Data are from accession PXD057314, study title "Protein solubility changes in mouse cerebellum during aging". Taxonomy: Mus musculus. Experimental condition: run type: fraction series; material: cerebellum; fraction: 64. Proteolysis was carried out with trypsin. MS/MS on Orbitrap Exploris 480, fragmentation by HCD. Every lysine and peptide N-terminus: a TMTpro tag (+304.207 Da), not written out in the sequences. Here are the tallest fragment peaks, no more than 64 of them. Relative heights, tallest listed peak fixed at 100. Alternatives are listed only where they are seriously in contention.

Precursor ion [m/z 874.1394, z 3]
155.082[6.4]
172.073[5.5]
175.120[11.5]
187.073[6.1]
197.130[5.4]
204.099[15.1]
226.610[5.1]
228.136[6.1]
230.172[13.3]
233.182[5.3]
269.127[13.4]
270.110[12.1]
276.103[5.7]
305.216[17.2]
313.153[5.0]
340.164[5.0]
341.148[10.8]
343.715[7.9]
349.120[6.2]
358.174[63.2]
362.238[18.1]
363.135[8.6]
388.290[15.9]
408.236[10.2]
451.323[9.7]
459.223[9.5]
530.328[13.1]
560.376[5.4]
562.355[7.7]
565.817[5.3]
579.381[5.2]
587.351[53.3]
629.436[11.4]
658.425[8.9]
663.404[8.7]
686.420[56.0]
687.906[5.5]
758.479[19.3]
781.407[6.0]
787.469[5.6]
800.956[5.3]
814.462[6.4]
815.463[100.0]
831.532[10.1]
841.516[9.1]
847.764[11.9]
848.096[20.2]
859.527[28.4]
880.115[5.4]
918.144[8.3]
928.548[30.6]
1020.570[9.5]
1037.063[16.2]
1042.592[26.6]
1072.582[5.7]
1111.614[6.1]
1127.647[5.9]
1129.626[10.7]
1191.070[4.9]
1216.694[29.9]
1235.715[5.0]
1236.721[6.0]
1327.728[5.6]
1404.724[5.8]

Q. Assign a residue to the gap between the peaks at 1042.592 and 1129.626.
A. The spacing comes out at 87.034. That corresponds to serine (S), residue mass 87.032.

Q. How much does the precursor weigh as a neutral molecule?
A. Take the m/z, subtract 1.00728, multiply what remains by 3, and you get 2619.396 Da.

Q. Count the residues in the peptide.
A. A total of 20 residues.

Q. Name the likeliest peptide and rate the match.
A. GPAGVELNSM[Oxidation]QPVKETPGNA 99%

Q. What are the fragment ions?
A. b6 at 815.463; y4 at 358.174; b5 at 686.420; b4 at 587.351; b7 at 928.548; y9 at 1216.694; internal PVKET at 859.527; b8 at 1042.592; internal PVKE at 758.479; b1 at 362.238; cleaved tag at 305.216; y2 at 204.099; internal PGN at 269.127; b3 at 530.328; internal PVK at 629.436; y4-NH3 at 341.148; b9 at 1129.626; y5 at 459.223; y7 at 1020.570; a5 at 658.425; internal KET at 663.404; internal SM[Oxidation]Q at 363.135; internal KE at 562.355; internal PG at 155.082; internal NSM[Oxidation] at 349.120; b9-H2O at 1111.614; internal LN at 228.136; y2-NH3 at 187.073; y12-NH3++ at 781.407; b11 at 1404.724; internal M[Oxidation]Q at 276.103; a6 at 787.469; y10-NH3 at 1327.728; internal GN at 172.073; internal PV at 197.130; y4-H2O at 340.164

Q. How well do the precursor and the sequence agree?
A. Calculated m/z: 874.1347; error: +5.3 ppm.

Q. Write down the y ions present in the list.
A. y2, y4, y5, y7 and y9.